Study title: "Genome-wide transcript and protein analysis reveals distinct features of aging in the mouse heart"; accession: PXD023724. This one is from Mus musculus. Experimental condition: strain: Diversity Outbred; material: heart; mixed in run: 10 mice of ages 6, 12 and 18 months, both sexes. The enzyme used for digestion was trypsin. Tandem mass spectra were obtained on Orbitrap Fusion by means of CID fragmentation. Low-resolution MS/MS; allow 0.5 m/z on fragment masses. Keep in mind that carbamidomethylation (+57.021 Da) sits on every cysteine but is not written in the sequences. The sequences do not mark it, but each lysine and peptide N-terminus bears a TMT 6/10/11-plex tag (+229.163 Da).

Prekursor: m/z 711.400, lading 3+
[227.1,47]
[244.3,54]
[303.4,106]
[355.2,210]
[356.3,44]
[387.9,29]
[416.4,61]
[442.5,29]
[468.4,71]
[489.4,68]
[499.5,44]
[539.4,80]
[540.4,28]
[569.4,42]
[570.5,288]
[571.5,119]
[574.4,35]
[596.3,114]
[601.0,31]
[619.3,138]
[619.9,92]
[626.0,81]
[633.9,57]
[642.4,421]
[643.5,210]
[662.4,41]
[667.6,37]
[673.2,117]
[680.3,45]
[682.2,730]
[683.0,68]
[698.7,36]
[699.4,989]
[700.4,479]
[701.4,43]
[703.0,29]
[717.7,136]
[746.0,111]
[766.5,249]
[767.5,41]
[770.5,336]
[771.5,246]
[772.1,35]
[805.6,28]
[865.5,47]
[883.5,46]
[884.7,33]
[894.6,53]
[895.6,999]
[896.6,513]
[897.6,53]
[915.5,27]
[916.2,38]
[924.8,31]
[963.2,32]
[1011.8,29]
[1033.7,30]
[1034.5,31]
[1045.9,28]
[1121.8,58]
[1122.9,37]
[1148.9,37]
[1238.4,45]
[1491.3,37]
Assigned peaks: y2 303.4; y3 416.4; y5 642.4; y6 699.4; y7 770.5; y8 883.5; y8++ 442.5; y9 1011.8; y11++ 619.3; b3 499.5; b4 570.5; b5 667.6; b6 766.5; b7 895.6; b9 1121.8; b11++ 682.2; b12++ 717.7; b13++ 746.0; b16++ 915.5; y8-H2O 865.5; b11-H2O++ 673.2; b4 iso1 571.5; y5 iso1 643.5; y6 iso1 700.4; b6 iso1 767.5; y8 iso1 884.7; b7 iso1 896.6; b9 iso1 1122.9
Hits:
  VVAAPVEPEQLAGPELQR 99%
Calculated monoisotopic mass: 2131.1840 Da
Intensity explained: 76%
Protein's organism: Mus musculus